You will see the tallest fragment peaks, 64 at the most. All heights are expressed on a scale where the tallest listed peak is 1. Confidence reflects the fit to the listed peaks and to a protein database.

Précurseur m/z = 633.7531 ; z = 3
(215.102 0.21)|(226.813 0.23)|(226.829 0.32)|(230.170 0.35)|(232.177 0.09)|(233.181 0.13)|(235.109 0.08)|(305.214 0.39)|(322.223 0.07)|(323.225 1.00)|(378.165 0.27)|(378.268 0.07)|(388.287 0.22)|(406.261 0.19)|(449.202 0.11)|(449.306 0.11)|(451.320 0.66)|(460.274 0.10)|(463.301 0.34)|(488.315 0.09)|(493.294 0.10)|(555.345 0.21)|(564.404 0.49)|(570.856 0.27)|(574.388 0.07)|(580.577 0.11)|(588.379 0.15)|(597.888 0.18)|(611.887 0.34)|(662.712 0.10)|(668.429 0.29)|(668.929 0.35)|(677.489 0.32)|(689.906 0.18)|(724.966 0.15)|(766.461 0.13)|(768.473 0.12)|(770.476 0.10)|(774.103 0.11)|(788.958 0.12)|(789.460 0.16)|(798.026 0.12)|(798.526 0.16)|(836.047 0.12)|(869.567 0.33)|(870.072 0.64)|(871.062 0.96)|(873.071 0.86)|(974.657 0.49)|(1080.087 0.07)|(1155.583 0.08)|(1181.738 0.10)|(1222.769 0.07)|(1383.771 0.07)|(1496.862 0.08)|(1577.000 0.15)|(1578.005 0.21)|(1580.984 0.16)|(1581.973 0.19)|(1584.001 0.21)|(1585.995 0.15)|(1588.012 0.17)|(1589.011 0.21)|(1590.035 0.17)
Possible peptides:
1. [+304.2071]-TSK[+304.2071]PSLILK[+304.2071]: confident
Calculated mass: 1898.2386 Da
Mass error: -0.6 ppm
Explained intensity: 30%
Cleavages seen: 7 of 8
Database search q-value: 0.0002
Species: Bdellovibrio bacteriovorus
Observed mass: 1898.237 Da
Order taken from the database: P4-S5
What each peak is: y1 (451.320), y2 (564.404), y3 (677.489), y6 (974.657), b1 (406.261), b2 (493.294), b3^2+ (463.301), b5^2+ (555.345), b6 (1222.769), b6^2+ (611.887), b7^2+ (668.429), b8^2+ (724.966), a1 (378.268), intact tag (305.214), b7^2+ M+1 (668.929)

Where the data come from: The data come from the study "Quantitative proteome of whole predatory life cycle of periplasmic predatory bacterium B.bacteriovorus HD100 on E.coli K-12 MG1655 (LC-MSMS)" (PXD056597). Sample source (organism): Bdellovibrio bacteriovorus HD100. The sample: strain: HD100 and K-12 MG1655; material: cell pellet; genotype: wild type; medium: Ca/HEPES buffer. Proteins were cut into peptides with trypsin. Recorded on Orbitrap Fusion Lumos.